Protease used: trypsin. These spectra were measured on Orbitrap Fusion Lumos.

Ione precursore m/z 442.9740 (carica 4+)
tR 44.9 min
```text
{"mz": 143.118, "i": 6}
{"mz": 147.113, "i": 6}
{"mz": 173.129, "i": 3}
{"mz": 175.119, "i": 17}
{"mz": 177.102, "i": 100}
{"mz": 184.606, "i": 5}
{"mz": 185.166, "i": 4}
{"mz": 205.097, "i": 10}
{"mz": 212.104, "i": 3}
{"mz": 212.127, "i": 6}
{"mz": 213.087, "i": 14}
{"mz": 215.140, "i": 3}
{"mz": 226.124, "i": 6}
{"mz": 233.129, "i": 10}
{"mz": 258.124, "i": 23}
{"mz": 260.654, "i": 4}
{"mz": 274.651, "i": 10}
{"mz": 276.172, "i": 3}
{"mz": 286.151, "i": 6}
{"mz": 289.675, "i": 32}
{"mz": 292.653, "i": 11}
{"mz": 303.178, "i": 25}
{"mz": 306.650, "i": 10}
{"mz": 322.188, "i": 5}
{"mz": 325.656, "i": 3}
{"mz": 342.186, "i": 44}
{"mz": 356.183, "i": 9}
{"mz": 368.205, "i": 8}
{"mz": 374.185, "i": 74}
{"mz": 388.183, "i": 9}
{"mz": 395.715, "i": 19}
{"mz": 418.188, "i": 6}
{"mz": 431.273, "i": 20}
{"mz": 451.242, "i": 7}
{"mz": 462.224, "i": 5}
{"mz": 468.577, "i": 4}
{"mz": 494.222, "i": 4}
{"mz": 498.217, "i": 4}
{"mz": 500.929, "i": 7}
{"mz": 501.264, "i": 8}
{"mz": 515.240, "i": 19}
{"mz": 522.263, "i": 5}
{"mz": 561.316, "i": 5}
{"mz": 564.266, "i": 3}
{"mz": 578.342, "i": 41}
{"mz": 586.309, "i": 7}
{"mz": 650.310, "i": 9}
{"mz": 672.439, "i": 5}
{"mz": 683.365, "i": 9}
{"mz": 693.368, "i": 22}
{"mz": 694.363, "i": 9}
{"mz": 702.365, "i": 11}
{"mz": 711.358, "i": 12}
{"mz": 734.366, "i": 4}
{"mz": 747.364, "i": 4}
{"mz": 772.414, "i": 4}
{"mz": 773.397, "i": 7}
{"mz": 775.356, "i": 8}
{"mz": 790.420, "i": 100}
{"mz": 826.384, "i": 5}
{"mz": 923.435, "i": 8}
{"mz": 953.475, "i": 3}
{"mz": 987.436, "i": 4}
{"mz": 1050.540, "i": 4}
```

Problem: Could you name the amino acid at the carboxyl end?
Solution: That is arginine (R).

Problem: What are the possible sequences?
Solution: GFPNRM(ox)PYPDFKQR
Certainty: fairly high, 90%
Alternative assignments: none

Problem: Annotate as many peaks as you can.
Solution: 175.119 = y1+; 177.102 = a2+; 205.097 = b2+; 212.104 = internal PN; 213.087 = internal PD; 276.172 = internal FK; 286.151 = y2-NH3+; 289.675 = y4++; 303.178 = y2+; 368.205 = internal PNR; 395.715 = y6++; 418.188 = internal NRM(ox); 431.273 = y3+; 515.240 = internal PNRM(ox); 522.263 = y12+++; 561.316 = y4-NH3+; 578.342 = y4+; 693.368 = y5+; 702.365 = y11-CH4SO++; 734.366 = y11++; 772.414 = y6-H2O+; 773.397 = y6-NH3+; 775.356 = internal PNRM(ox)PY; 790.420 = y6+; 1050.540 = y8+

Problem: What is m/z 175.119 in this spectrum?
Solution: m/z 175.119 is identified as y1+, representing the last residue (R), charge 1+.